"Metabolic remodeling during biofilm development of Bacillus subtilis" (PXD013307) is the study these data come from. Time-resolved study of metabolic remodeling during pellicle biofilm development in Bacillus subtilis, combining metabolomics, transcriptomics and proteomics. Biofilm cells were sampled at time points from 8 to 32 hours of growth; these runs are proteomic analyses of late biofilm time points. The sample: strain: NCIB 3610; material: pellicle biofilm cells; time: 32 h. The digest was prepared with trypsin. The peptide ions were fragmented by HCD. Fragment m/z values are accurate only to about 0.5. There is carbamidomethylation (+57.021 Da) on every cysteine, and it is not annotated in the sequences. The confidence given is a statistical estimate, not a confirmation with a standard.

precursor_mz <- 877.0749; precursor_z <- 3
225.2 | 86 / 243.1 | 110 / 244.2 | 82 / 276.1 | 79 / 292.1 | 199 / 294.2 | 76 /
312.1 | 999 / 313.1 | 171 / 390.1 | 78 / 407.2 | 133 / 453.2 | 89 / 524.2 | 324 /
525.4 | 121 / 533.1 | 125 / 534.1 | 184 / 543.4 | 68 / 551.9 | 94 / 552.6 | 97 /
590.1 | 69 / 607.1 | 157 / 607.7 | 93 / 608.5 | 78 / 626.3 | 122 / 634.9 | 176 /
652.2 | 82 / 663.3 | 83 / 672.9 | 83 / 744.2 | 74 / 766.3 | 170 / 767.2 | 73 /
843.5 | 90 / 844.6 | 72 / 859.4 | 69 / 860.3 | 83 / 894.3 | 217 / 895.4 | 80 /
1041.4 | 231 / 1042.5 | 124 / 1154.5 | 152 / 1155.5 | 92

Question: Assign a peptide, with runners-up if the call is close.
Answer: YQDLSHVQNQMMLFQNQPDHR
Confidence in the match: confident

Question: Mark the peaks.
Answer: 292.1 b2; 294.2 y2-H2O; 312.1 y2; 390.1 b3-NH3; 407.2 b3; 524.2 y4; 543.4 b9^2+; 607.7 b10^2+; 652.2 y5; 672.9 b11^2+; 744.2 b6; 766.3 y6; 767.2 y6 13C; 859.4 b14-H2O^2+; 894.3 y7; 895.4 y7 13C; 1041.4 y8; 1042.5 y8 13C; 1154.5 y9; 1155.5 y9 13C

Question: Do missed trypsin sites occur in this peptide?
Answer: No, none.

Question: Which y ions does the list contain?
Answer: y2, y4, y5, y6, y7, y8 and y9.